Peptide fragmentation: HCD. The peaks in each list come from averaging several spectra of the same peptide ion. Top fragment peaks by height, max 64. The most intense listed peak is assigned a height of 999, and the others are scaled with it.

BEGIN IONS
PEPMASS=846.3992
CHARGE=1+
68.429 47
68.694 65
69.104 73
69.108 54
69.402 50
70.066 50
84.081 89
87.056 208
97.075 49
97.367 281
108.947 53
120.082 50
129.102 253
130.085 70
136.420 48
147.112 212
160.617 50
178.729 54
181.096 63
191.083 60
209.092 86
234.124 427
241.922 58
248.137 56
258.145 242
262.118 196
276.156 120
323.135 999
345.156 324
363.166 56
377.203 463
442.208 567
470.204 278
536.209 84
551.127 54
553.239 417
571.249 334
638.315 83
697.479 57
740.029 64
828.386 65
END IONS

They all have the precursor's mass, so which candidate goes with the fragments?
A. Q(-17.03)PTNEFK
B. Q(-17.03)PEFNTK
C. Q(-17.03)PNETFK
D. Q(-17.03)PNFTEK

Q(-17.03)PNFTEK, option D. The counts of b and y ions that match are 4 for A, 3 for B, 5 for C and 8 for D.

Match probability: 0.99
Peaks accounted for: {"70.066": "immonium P", "84.081": "immonium K-NH3", "87.056": "immonium N", "120.082": "immonium F", "129.102": "y1-H2O", "147.112": "y1", "181.096": "a2", "209.092": "b2", "234.124": "internal-NF-CO", "258.145": "y2-H2O", "262.118": "internal-NF", "276.156": "y2", "323.135": "b3", "345.156": "internal-NFT-H2O", "363.166": "internal-NFT", "377.203": "y3", "442.208": "a4", "470.204": "b4", "553.239": "b5-H2O", "571.249": "b5", "638.315": "y5", "828.386": "parent-H2O"}